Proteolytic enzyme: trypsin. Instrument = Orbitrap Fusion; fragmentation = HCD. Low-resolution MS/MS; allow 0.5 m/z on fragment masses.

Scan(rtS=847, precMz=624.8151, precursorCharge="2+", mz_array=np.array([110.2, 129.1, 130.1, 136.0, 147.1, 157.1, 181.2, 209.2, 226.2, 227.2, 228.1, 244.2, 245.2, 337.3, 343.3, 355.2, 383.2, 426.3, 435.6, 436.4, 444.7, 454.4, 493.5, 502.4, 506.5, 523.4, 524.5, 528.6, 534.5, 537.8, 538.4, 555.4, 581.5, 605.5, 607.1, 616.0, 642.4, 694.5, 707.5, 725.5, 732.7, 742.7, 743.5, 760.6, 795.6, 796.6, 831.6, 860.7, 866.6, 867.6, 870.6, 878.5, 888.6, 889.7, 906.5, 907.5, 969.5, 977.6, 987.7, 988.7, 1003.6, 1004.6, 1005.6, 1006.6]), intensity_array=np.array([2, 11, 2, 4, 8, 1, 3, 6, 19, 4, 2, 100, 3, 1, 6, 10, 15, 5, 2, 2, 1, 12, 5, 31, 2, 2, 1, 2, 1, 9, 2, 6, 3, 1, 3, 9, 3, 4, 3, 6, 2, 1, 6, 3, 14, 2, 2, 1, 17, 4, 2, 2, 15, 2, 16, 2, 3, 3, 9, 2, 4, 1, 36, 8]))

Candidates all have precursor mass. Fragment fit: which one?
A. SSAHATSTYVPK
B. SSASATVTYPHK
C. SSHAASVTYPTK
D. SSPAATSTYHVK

Answer: A

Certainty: 99%
Annotation: 110.2 (imm. H), 129.1 (y1-H2O), 136.0 (imm. Y), 226.2 (y2-H2O), 244.2 (y2), 343.3 (y3), 355.2 (a4), 383.2 (b4), 426.3 (a5), 454.4 (b5), 502.4 (y9^2), 537.8 (y10^2), 555.4 (b6), 581.5 (y11^2), 616.0 (precursor-H2O^2), 642.4 (b7), 694.5 (y6), 725.5 (b8-H2O), 743.5 (b8), 795.6 (y7), 796.6 (y7+i), 866.6 (y8), 867.6 (y8+i), 888.6 (b9-H2O), 889.7 (b9-H2O+i), 906.5 (b9), 907.5 (b9+i), 977.6 (a10), 987.7 (b10-H2O), 988.7 (b10-H2O+i), 1003.6 (y9), 1004.6 (y9+i), 1005.6 (b10), 1006.6 (b10+i)